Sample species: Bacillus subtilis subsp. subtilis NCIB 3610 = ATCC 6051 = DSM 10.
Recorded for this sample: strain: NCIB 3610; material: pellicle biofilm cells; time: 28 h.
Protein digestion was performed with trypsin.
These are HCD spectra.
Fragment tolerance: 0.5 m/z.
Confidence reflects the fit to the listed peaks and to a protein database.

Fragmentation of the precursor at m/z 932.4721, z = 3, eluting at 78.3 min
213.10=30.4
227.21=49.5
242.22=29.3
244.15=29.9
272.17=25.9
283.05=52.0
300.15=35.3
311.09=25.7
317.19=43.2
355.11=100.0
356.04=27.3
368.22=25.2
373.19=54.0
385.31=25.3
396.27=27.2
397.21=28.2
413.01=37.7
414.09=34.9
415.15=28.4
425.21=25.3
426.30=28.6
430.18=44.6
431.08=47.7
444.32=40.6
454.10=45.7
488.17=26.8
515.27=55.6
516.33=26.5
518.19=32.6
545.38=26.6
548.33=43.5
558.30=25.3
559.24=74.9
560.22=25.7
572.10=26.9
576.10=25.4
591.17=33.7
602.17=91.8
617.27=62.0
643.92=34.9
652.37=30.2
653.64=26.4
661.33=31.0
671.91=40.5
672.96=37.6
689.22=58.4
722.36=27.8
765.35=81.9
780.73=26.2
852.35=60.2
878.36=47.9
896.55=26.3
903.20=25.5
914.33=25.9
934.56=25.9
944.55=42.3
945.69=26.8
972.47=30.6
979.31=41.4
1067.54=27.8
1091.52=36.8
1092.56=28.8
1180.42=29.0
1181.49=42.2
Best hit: QGNIYIYPEQVYFNSTLYGDLGLK
Confidence: firm
Modifications: none
Molecular formula: C131H191N29O39
Monoisotopic mass: 2794.3854 Da
Precursor mass error: +3.2 ppm
Explained intensity: 27%
From protein: Iron-uptake system-binding protein (feuA, P40409)
Location: 200-223
Observed mass: 2794.394 Da
Order not shown by the fragments: Q1-N3, P8-F13, N14-S15, G22-K24
Fragment annotation: 317.19 y3+, 430.18 y4+, 545.38 y5+, 602.17 y6+, 765.35 y7+, 878.36 y8+, 979.31 y9+, 1180.42 y11+, 972.47 y17++, 300.15 b3+, 413.01 b4+, 576.10 b5+, 689.22 b6+, 852.35 b7+